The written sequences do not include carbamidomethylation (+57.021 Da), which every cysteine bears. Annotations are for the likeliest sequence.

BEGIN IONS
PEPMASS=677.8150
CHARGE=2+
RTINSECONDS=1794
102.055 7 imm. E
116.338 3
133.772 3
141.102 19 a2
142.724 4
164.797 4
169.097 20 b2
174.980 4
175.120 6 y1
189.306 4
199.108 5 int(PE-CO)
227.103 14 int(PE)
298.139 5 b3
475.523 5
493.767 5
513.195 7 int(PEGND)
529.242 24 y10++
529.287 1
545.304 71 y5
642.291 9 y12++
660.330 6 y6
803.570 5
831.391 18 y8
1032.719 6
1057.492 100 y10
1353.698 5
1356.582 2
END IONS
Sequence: APEPEGNDPATTR
Confidence: very high, 99%
Molecular formula: C55H87N17O23
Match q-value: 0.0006
Observed mass: 1353.615 Da

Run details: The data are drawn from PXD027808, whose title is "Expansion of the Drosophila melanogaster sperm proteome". Sample species: Drosophila melanogaster. The sample: strain: w1118; material: sperm from seminal vesicles; time: 7 days old; medium: cornmeal medium. Peptides were produced with trypsin as the protease. The data come from Q Exactive.